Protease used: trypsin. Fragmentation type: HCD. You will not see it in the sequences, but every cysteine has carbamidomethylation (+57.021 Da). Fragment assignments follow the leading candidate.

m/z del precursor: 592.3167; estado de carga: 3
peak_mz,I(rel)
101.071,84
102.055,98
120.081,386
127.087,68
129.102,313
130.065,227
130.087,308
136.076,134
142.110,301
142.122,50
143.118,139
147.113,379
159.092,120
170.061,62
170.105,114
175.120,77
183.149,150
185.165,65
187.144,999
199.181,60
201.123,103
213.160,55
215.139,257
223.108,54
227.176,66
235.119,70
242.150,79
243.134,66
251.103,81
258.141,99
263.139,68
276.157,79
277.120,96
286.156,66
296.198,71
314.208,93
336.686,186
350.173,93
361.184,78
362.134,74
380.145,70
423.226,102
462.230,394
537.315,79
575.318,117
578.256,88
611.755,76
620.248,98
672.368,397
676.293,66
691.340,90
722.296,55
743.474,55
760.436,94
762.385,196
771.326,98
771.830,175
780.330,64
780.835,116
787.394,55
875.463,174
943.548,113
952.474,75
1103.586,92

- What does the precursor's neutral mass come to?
  1773.928 Da, obtained as 3 × (m/z − 1.00728).

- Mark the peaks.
  175.120: y(1) +R
361.184: y(3) +GE
462.230: y(4) +T
575.318: y(5) +I
672.368: y(6) +P
336.686: y(6) 2+
787.394: y(7) +D
578.256: b(5)
691.340: b(6) +I
762.385: b(7) +A
875.463: b(8) +I
1103.586: b(10) +LD
286.156: y(2)-H2O
223.108: y(4)-NH3 2+
102.055: immonium E

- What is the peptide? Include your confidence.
  DDLPHIAILDPITGER
Certainty: 0.99

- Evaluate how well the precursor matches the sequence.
  Calculated m/z: 592.3160; error: +1.2 ppm.

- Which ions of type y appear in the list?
  y1, y3, y4, y5, y6 and y7.

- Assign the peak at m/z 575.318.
  m/z 575.318 is identified as y(5), representing the last 5 residues (ITGER), charge 1+.